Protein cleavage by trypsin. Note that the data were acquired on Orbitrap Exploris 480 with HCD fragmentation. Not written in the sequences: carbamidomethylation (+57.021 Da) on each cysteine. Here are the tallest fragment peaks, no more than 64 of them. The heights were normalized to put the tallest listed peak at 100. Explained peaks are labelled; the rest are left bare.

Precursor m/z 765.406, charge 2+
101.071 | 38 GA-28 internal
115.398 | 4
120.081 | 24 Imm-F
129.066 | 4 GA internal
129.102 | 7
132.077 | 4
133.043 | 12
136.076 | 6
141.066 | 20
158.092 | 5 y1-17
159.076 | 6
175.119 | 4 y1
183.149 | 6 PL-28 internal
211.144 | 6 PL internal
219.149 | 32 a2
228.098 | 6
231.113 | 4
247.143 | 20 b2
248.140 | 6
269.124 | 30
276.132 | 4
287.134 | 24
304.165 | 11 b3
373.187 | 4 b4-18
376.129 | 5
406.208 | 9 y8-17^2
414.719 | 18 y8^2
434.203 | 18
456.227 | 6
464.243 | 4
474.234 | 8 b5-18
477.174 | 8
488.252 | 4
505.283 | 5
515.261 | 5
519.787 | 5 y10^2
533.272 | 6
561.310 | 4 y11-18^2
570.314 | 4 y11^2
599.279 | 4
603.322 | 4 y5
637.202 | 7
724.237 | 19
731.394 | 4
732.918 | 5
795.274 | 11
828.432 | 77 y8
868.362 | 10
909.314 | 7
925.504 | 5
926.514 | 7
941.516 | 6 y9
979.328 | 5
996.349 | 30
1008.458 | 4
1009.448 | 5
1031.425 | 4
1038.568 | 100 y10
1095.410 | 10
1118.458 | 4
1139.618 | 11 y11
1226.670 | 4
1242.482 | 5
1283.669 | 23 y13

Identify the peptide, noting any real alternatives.
FVGSTPLPGALNNSR
Confidence: 99%

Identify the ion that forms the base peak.
The peak at m/z 1038.568 is y10: the last 10 residues (PLPGALNNSR), charge 1+.